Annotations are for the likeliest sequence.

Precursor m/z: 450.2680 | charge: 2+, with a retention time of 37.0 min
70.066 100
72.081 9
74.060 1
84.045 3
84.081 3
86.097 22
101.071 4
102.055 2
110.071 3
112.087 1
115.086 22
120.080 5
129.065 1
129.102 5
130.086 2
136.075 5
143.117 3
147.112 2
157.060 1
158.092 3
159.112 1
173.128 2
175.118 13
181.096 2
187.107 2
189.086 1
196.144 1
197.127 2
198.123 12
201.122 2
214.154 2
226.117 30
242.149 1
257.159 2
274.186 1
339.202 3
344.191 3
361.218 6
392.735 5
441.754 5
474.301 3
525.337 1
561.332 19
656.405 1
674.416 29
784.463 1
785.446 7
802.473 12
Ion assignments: 70.066: imm. P; 226.117: b2+; 674.416: y6+; 86.097: imm. L/I; 561.332: y5+; 175.118: y1+; 802.473: y7+; 198.123: a2+; 72.081: imm. V; 785.446: y7-NH3+; 361.218: y3+; 441.754: prec-NH3++; 392.735: y7-H2O++; 101.071: imm. Q; 474.301: y4+; 344.191: y3-NH3+; 158.092: y1-NH3+; 84.045: imm. Q-NH3; 339.202: b3+; 201.122: int. LS; 214.154: int. QL-CO; 187.107: int. SV; 173.128: int. LS-CO; 257.159: y2-NH3+; 274.186: y2+; 656.405: y6-H2O+; 159.112: int. SV-CO; 112.087: imm. R-NH3; 784.463: y7-H2O+; 242.149: int. QL
Rank 1: PQLSISVR 0.99
PTMs: none
Formula: C39H70N12O12
Calculated mass: 898.5236 Da
Intensity explained: 83%

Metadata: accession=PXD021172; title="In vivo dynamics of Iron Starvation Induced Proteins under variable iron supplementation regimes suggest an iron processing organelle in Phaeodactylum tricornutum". The analysed material came from Phaeodactylum tricornutum. Recorded for this sample: material: cells. Proteins were cut into peptides with trypsin. Recorded on Q Exactive Plus.